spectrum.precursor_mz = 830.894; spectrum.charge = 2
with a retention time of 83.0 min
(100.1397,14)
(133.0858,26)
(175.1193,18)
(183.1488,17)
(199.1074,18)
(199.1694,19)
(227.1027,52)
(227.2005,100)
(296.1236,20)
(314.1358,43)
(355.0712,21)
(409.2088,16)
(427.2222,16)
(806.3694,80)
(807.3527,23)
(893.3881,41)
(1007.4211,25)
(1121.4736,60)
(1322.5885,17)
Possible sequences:
  IPESLNNSPTC(+57.02)C(+57.02)LR, probability 90%
Modified residues: carbamidomethylation on C11 and carbamidomethylation on C12
Monoisotopic mass: 1659.7709 Da
Intensity explained: 65%
Cleavages seen: 6 of 13
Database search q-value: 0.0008
Marked peaks: 806.3694 y6; 1121.4736 y9; 227.1027 internal-PE; 314.1358 internal-PES; 893.3881 y7; 1007.4211 y8; 296.1236 internal-PES-H2O; 199.1074 internal-PT; 175.1193 y1; 183.1488 a2; 409.2088 b4-H2O; 427.2222 b4

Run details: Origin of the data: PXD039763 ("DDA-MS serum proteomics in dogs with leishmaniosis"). The sample was taken from Canis lupus familiaris. Serum from healthy and Leishmania-infected dogs was pooled and processed by enrichment and fractionation to build a DDA spectral library for later SWATH-MS. Pooled serum digested with trypsin, optionally ProteoMiner-enriched or SCX-fractionated (100, 200, 400 mM NH4HCO3); iRT peptides added; nanoLC 120 min gradient, Q Exactive Plus DDA Top10. Recorded for this sample: material: serum; extract: SCX elution 100 mM NH4HCO3. Peptides were generated by digestion with trypsin.